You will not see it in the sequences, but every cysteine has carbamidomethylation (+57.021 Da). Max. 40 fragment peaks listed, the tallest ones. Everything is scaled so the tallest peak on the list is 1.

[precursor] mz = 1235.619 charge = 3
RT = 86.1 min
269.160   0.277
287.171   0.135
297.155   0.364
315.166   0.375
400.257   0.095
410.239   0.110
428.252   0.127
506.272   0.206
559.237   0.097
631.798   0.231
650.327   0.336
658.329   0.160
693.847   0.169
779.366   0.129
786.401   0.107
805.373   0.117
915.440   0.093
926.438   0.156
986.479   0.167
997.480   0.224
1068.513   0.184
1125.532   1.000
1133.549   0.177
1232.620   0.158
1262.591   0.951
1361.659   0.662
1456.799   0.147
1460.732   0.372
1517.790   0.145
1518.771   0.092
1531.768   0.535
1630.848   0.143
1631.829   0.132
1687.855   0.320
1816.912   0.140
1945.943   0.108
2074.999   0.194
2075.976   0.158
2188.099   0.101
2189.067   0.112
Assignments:
y4 506.272
y5^2+ 297.155
y6 650.327
y7 779.366
y8 926.438
y9 997.480
y10 1068.513
y11 1125.532
y12 1262.591
y12^2+ 631.798
y13 1361.659
y14 1460.732
y15 1531.768
y17 1687.855
y18 1816.912
y19 1945.943
b8 786.401
b9 915.440
b10 986.479
b11 1133.549
b12 1232.620
b15 1517.790
b20 2074.999
b13-18^2+ 658.329
b14-18^2+ 693.847
int KIAD 428.252
Sequence: SGVKIADDEAFVTALLEEEGVAVVHGAAFEGSPSFR (prob. 99%)
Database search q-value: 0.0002; Measured neutral mass: 3703.835 Da; Order taken from the database: S1-D8, T13-L15, L16-E17, P33-R36

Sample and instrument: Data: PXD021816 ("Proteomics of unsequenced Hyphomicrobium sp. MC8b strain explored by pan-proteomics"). Taxonomy: Hyphomicrobium sp. MC8b. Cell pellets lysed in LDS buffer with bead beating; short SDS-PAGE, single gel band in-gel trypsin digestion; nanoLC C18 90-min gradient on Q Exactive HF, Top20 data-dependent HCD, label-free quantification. Experimental condition: strain: MC8b; material: cells; medium: mineral minimal medium; time: exponential phase; genome: PRJEB40967. Protein cleavage by trypsin. Instrument = Q Exactive HF.